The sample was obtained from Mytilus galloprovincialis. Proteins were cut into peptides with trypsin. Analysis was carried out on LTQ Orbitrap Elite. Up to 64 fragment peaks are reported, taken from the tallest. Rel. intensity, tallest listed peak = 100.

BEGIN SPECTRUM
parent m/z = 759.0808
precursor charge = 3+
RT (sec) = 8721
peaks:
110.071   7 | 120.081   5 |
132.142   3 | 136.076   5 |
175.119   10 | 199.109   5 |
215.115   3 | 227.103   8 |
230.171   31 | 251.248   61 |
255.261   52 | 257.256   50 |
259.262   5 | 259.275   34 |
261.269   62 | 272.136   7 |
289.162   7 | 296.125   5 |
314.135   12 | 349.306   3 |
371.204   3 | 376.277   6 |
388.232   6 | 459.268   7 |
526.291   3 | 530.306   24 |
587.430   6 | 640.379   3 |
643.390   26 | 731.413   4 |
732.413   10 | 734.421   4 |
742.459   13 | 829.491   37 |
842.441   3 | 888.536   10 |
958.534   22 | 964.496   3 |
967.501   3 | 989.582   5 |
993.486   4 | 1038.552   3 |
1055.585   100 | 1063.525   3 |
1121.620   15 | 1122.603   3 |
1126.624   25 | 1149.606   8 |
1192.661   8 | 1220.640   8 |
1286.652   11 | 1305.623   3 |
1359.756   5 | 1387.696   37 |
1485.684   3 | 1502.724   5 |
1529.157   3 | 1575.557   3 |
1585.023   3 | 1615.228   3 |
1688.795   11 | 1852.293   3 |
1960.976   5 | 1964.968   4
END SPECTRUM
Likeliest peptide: [TMT6plex]-K[TMT6plex]WDTC[Carbamidomethyl]APESVLAAVGGR (almost certain)
PTMs: a TMT 6/10/11-plex tag on the N-terminus, a TMT 6/10/11-plex tag on K1 and carbamidomethylation on C5; Bonds covered: 15 of 16; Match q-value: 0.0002; Protein match: 3'(2'),5'-bisphosphate nucleotidase 1 (MGAL_10B044150, A0A8B6HIA5); Measured neutral mass: 2274.221 Da; Stretches of unproven order: none
Peaks accounted for: y1 (175.12); internal PE-CO (199.11); y2-NH3 (215.12); internal PE (227.10); tag ion (230.17); y3-NH3 (272.14); y3 (289.16); internal PES-H2O (296.13); internal PES (314.14); y4-NH3 (371.20); y4 (388.23); y5 (459.27); internal PESVL (526.29); y6 (530.31); b1 (587.43); y7 (643.39); y8 (742.46); y9 (829.49); b3 (888.54); y10 (958.53); b4 (989.58); y11-NH3 (1038.55); y11 (1055.59); a5 (1121.62); y12 (1126.62); b5 (1149.61); a6 (1192.66); b6 (1220.64); y13 (1286.65); y14 (1387.70); y15 (1502.72); y16 (1688.80)